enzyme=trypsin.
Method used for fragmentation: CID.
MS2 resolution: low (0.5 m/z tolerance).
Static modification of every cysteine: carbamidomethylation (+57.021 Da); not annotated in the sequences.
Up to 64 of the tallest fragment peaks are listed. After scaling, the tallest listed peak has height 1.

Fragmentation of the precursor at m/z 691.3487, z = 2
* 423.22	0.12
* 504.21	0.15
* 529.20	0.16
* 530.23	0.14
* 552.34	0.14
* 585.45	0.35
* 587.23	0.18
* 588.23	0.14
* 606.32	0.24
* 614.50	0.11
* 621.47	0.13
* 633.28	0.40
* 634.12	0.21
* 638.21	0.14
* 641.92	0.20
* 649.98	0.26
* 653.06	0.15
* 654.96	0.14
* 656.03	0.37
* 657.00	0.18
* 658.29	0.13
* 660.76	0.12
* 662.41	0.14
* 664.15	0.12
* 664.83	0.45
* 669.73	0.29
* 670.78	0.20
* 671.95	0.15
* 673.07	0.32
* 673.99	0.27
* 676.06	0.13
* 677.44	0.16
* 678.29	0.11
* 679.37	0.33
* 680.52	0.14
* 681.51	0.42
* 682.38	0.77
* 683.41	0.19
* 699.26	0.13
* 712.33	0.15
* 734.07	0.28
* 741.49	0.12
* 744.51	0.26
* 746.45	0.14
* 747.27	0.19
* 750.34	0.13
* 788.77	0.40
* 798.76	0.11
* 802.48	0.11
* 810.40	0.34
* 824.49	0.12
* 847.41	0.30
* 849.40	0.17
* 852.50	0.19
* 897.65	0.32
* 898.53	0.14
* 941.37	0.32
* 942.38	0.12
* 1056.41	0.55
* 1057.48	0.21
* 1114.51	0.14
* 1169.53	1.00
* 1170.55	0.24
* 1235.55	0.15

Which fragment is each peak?
m/z 423.22: y3+ or b4-H2O+
m/z 552.34: y4+
m/z 585.45: y9++
m/z 641.92: y10++
m/z 681.51: y5+
m/z 682.38: precursor-H2O++
m/z 810.40: y6+
m/z 941.37: y7+
m/z 942.38: y7+ 13C
m/z 1056.41: y8+
m/z 1057.48: y8+ 13C
m/z 1169.53: y9+
m/z 1170.55: y9+ 13C
m/z 1235.55: b10+

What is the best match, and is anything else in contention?
VLLDMEEEYIK - almost certain, 99%

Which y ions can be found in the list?
y4, y5, y6, y7, y8, y9 and y10.

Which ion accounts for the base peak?
Ion y9+ is the peak at m/z 1169.53: the last 9 residues (LDMEEEYIK), charge 1+.